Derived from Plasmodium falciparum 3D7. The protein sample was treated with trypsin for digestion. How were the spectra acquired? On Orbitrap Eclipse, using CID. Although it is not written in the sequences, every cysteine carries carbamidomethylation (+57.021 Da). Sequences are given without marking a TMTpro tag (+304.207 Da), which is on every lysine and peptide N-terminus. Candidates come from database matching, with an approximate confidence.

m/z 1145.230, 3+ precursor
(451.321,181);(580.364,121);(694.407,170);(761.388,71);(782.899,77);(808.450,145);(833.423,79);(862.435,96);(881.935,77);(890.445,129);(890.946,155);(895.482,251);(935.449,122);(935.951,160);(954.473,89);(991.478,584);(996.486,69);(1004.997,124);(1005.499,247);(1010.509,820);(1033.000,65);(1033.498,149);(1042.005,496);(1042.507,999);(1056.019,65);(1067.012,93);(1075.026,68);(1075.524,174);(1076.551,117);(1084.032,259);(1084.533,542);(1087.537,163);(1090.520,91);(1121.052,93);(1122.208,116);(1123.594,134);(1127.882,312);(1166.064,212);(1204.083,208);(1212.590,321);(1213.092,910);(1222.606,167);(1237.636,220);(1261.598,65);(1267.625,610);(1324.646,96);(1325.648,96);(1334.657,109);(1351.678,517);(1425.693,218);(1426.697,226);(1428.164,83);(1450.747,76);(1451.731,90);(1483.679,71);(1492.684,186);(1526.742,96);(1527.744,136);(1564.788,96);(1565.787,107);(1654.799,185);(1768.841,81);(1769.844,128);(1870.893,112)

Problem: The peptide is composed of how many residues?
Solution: 25 residues.

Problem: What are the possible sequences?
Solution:
1. NNNNTEIYGTTQNTNVNNIDSNNEK (near certain)

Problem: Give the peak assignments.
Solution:
451.32 y1
580.36 y2
694.41 y3
761.39 b4
782.90 y11^2
808.45 y4
833.42 y12^2
862.44 b5
881.94 y13-NH3^2
890.45 y13^2
890.95 y13^2 M+1
895.48 y5
954.47 y14^2
991.48 b6
996.49 y15-NH3^2
1005.00 y15^2
1005.50 y15^2 M+1
1010.51 y6
1075.03 y17-H2O^2
1075.52 y17-NH3^2
1084.03 y17^2
1084.53 y17^2 M+1
1087.54 b7-NH3
1123.59 y7
1213.09 y19-H2O^2
1237.64 y8
1267.63 b8
1324.65 b9
1325.65 b9 M+1
1334.66 y9-NH3
1351.68 y9
1425.69 b10
1426.70 b10 M+1
1450.75 y10
1526.74 b11
1527.74 b11 M+1
1564.79 y11
1565.79 y11 M+1
1654.80 b12
1768.84 b13
1769.84 b13 M+1

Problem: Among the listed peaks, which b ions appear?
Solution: b4, b5, b6, b8, b9, b10, b11, b12 and b13.